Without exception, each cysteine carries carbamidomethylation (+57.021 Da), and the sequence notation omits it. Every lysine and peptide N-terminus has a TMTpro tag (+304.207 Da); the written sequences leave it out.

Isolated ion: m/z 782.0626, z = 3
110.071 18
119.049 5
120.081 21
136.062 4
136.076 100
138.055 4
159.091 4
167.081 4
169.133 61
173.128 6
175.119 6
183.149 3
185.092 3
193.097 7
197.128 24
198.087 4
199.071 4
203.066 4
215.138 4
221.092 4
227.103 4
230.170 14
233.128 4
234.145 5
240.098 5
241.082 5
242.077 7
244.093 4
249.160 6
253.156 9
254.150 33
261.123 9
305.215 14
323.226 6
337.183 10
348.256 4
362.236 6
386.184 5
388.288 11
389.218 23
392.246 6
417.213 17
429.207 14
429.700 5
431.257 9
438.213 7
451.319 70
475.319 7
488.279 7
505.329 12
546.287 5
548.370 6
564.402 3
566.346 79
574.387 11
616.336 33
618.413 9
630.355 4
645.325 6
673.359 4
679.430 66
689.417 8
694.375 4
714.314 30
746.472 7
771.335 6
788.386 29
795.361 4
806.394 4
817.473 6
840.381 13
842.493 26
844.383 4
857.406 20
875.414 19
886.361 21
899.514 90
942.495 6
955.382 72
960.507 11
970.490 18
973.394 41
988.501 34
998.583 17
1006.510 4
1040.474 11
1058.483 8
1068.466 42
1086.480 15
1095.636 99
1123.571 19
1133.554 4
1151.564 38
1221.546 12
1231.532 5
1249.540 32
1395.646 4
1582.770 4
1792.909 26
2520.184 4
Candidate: GS(ph)GQGDSLYPVGYLDK (99%)
PTMs: phosphorylation on S2
Precursor error: +0.6 ppm
Bonds covered: 13 of 15
From protein: ER membrane protein complex subunit 4 (Emc4, A6HP48)
Protein's organism: Rattus norvegicus
Fragment assignments: 136.076 (immonium Y), 169.133 (int. PV-28), 193.097 (int. GY-28), 197.128 (int. PV), 203.066 (int. DS), 221.092 (int. GY), 233.128 (int. YP-28), 254.150 (int. PVG), 261.123 (int. YP), 305.215 (cleaved tag), 362.236 (b1), 417.213 (int. YPVG), 431.257 (b2-98), 451.319 (y1), 488.279 (b3-98), 566.346 (y2), 616.336 (b4-98), 645.325 (int. PVGYLD), 673.359 (b5-98), 679.430 (y3), 714.314 (b4), 771.335 (b5), 788.386 (b6-98), 842.493 (y4), 875.414 (b7-98), 886.361 (b6), 899.514 (y5), 955.382 (b7-18), 973.394 (b7), 988.501 (b8-98), 998.583 (y6), 1058.483 (a8), 1068.466 (b8-18), 1086.480 (b8), 1095.636 (y7), 1151.564 (b9-98), 1221.546 (a9), 1231.532 (b9-18), 1249.540 (b9)

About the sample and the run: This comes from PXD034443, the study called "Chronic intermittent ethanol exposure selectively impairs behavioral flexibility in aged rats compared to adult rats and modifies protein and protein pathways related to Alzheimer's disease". Sample organism: Rattus norvegicus. Experimental condition: material: hippocampus; time: young adult (8 weeks old at start); extract: phosphopeptide enrichment; tmt mix: ethanol gavage and water gavage rats; fraction: 3. Proteins were digested with trypsin. Measurements were performed with Q Exactive HF as the instrument.